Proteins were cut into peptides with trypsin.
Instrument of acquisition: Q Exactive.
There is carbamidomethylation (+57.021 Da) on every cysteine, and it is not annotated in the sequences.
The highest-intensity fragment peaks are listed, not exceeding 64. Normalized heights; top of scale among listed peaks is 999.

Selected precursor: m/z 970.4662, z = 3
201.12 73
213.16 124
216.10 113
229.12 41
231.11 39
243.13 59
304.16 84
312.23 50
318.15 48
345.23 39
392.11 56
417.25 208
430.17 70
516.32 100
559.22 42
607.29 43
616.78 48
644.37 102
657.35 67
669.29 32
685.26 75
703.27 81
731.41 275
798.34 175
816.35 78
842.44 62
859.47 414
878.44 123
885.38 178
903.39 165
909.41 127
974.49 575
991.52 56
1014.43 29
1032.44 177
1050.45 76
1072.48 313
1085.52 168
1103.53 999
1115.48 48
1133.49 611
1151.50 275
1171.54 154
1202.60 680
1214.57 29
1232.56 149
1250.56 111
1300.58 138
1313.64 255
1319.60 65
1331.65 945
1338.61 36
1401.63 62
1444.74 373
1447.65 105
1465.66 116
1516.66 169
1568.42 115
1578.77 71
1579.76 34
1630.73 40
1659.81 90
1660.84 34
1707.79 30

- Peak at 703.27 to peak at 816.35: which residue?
  That is a gap of 113.08, so it matches leucine or isoleucine (L/I) (residue mass 113.08).

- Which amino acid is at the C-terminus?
  R (arginine).

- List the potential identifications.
  1. EYHEGSISFTVSQIEVEDQSQVLER: 99%

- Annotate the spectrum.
  304.16  y(2)
417.25  y(3)
516.32  y(4)
644.37  y(5)
731.41  y(6)
859.47  y(7)
974.49  y(8)
1103.53  y(9)
1202.60  y(10)
1331.65  y(11)
1444.74  y(12)
1659.81  y(14)
430.17  b(3)
559.22  b(4)
703.27  b(6)
816.35  b(7)
903.39  b(8)
1050.45  b(9)
1151.50  b(10)
1250.56  b(11)
1465.66  b(13)
1707.79  b(15)
842.44  y(7)-NH3
1085.52  y(9)-H2O
1313.64  y(11)-H2O
685.26  b(6)-H2O
798.34  b(7)-H2O
885.38  b(8)-H2O
1032.44  b(9)-H2O
1232.56  b(11)-H2O
616.78  b(11)-H2O²⁺
1319.60  b(12)-H2O
1447.65  b(13)-H2O
216.10  SQ internal
229.12  EV internal
243.13  IE internal
Further peaks fit a co-eluting peptide: VLVLDTEVYSNTGGQMSK/2 at m/z 970.99, with b(2) 213.16, b(3) 312.23, y(6) 607.29, y(9) 909.41, y(10) 1072.48, y(11) 1171.54, y(12) 1300.58, y(13) 1401.63, y(14) 1516.66